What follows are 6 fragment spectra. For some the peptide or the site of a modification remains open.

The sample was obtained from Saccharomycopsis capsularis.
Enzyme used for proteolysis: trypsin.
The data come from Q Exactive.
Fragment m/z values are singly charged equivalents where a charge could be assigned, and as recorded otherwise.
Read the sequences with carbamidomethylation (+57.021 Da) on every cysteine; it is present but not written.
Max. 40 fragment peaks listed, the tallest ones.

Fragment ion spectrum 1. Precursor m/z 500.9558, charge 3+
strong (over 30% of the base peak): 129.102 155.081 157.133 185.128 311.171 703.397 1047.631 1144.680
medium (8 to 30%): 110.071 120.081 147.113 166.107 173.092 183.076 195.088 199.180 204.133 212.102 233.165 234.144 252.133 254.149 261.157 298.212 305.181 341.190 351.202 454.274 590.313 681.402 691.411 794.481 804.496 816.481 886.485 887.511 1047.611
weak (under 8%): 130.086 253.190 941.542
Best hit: EAGVPPGVINIIHGK
Confidence: 0.99
Explained peaks: imm(H) 110.071 | y1-H2O 129.102 | y1-NH3 130.086 | y1 147.113 | a2 173.092 | b2-H2O 183.076 | y2 204.133 | int. PPG 252.133 | int. GVP 254.149 | y3 341.190 | int. GVPP 351.202 | y4 454.274 | y6 681.402 | y7 794.481 | y10 1047.631 | y11 1144.680

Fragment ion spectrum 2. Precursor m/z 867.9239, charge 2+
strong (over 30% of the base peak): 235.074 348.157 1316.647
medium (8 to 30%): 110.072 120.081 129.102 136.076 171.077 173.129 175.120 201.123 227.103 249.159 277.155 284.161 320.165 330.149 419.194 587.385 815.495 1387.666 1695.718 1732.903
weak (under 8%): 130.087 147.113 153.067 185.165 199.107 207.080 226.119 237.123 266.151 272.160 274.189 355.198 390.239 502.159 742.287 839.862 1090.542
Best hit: M[Oxidation]SLAPECDLDSLIVR
Confidence: 0.99
Explained peaks: b2-CH4SO 171.077 | int. SL-CO 173.129 | y1 175.120 | int. PE-CO 199.107 | int. SL 201.123 | a2 207.080 | int. PE 227.103 | b2 235.074 | int. SLA 272.160 | y2 274.189 | b3-CH4SO 284.161 | a3 320.165 | b3-H2O 330.149 | b3 348.157 | b4-CH4SO 355.198 | b4 419.194 | int. PECD 502.159 | y5 587.385 | y7 815.495 | y9 1090.542 | y11 1316.647

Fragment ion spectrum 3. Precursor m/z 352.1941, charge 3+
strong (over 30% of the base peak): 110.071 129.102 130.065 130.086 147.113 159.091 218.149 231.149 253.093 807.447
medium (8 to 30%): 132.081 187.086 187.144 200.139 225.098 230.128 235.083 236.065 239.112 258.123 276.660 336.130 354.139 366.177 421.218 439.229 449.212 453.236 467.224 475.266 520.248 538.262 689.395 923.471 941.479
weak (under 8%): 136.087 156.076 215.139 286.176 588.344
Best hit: IDHTIAWAK
Confidence: 0.99
Explained peaks: imm(H) 110.071 | y1-H2O 129.102 | y1-NH3 130.086 | y1 147.113 | imm(W) 159.091 | int. TI-CO 187.144 | y2-H2O 200.139 | int. TI 215.139 | y2 218.149 | int. DH-CO 225.098 | int. AW-CO 230.128 | int. HT 239.112 | int. DH 253.093 | int. AW 258.123 | int. TIA 286.176 | int. DHT-H2O 336.130 | int. DHT 354.139 | b3 366.177 | a4 439.229 | b4-H2O 449.212 | b4 467.224 | y4 475.266 | y5 588.344 | y6 689.395 | y8-H2O 923.471 | y8 941.479

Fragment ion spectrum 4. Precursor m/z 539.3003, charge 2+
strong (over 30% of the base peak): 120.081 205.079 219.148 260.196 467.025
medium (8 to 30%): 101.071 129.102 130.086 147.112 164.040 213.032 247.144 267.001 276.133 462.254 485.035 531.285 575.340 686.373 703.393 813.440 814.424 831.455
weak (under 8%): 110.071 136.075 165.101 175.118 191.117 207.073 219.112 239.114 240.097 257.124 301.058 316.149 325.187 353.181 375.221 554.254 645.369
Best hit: VFQQISDLK
Confidence: 0.99
Explained peaks: imm(Q) 101.071 | imm(F) 120.081 | y1-H2O 129.102 | y1-NH3 130.086 | y1 147.112 | a2 219.148 | b2 247.144 | int. QQ 257.124 | y2 260.196 | int. FQ 276.133 | int. ISD 316.149 | y3 375.221 | y4 462.254 | y5 575.340 | y6-NH3 686.373 | y6 703.393 | y7-H2O 813.440 | y7-NH3 814.424 | y7 831.455

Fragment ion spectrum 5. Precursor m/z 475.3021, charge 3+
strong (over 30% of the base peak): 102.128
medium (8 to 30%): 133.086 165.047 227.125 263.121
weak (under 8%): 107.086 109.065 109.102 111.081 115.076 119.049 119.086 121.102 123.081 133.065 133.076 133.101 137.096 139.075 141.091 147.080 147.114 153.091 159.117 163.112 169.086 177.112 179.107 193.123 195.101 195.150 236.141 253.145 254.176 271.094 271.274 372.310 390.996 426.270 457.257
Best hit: VAVLAAIAALVDVAK
Confidence: 0.60
Explained peaks: y1 147.114

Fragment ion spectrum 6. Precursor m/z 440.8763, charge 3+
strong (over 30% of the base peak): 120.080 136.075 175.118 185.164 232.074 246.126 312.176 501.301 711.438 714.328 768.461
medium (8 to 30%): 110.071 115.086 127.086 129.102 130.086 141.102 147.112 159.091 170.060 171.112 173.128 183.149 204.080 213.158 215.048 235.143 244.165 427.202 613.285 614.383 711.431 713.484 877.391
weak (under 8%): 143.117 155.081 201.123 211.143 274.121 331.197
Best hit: ACIVYTWDHR
Confidence: 0.99
Explained peaks: imm(H) 110.071 | imm(Y) 136.075 | imm(W) 159.091 | y1 175.118 | a2 204.080 | b2 232.074 | y2 312.176 | y3 427.202 | y4 613.285 | y5 714.328 | y6 877.391